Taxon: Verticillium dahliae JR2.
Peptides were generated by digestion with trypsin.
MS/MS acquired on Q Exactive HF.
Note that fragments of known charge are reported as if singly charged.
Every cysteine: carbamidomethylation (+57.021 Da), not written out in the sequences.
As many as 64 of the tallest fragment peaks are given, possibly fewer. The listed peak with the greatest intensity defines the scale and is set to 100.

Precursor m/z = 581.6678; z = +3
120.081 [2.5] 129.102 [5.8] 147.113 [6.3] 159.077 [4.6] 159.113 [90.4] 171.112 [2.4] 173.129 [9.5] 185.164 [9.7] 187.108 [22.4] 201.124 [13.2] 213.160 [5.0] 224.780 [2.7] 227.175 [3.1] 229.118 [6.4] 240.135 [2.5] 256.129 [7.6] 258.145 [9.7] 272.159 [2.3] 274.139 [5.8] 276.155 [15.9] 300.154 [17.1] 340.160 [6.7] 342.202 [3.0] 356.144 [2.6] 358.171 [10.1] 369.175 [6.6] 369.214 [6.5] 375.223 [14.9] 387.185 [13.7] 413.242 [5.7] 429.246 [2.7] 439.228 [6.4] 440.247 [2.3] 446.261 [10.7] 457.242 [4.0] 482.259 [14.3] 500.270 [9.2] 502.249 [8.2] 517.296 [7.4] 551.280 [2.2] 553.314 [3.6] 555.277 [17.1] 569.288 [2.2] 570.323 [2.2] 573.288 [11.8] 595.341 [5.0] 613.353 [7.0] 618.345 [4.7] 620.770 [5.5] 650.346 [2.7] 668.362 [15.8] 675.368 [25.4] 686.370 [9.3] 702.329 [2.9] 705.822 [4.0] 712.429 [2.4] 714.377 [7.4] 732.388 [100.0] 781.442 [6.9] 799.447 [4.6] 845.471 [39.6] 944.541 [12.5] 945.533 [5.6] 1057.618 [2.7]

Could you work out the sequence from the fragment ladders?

Since the precursor at m/z 581.6678 has charge 3+, its neutral mass is 1741.982 Da.

y ladder from the C-terminus, baseline water + proton = 19.018:
y1 147.113: +128.095 = K
y2 276.155: +129.042 = E
y3 375.223: +99.068 = V
y4 446.261: +71.038 = A
y5 517.296: +71.035 = A
y6 618.345: +101.049 = T
y7 675.368: +57.023 = G
y8 732.388: +57.020 = G
y9 845.471: +113.083 = L/I
y10 944.541: +99.070 = V
y11 1057.618: +113.077 = L/I
Interval from the last y ion to the full peptide (MH+): 685.37 = a stretch of undetermined residues

The b ladder begins at 1.007 (a proton) and is read from the N-terminus:
b2 187.108: +186.101 = a mass that would fit S + V
b3 274.139: +87.031 = S
b(n) 573.288: +299.149 = a mass that would fit L/I + W
b(n) 686.370: +113.082 = L/I
b(n) 799.447: +113.077 = L/I

Reading, N- to C-terminus: [186.101 Da]S[299.149 Da]LLVLGGTAAVEK (unresolved stretches are given as masses). Mass does not tell L from I, so L stands for either.

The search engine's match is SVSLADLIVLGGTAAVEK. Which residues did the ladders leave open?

186.101: SV, 186.100 by calculation
299.149: LAD, 299.148 by calculation
Its calculated mass is 1741.983 Da, and the precursor gives 1741.982.

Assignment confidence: firm, 99%
Marked peaks:
m/z 732.388: y8
m/z 159.113: a2
m/z 845.471: y9
m/z 675.368: y7
m/z 187.108: b2
m/z 300.154: int. LAD
m/z 555.277: b6-H2O
m/z 276.155: y2
m/z 668.362: b7-H2O
m/z 375.223: y3
m/z 387.185: int. SLAD
m/z 201.124: int. SL
m/z 944.541: y10
m/z 573.288: b6
m/z 446.261: y4
m/z 185.164: int. IV-CO
m/z 258.145: y2-H2O
m/z 173.129: int. SL-CO
m/z 686.370: b7
m/z 500.270: y5-NH3
m/z 256.129: b3-H2O
m/z 517.296: y5
m/z 714.377: y8-H2O
m/z 781.442: b8-H2O
m/z 369.214: b4-H2O
m/z 229.118: int. DL
m/z 147.113: y1
m/z 129.102: y1-H2O
m/z 274.139: b3
m/z 413.242: int. LADL
m/z 213.160: int. IV
m/z 618.345: y6
m/z 159.077: int. GT
m/z 799.447: b8
m/z 227.175: int. LI
m/z 342.202: int. DLI
m/z 1057.618: y11
m/z 171.112: int. LG
m/z 440.247: b5-H2O
m/z 272.159: int. SLA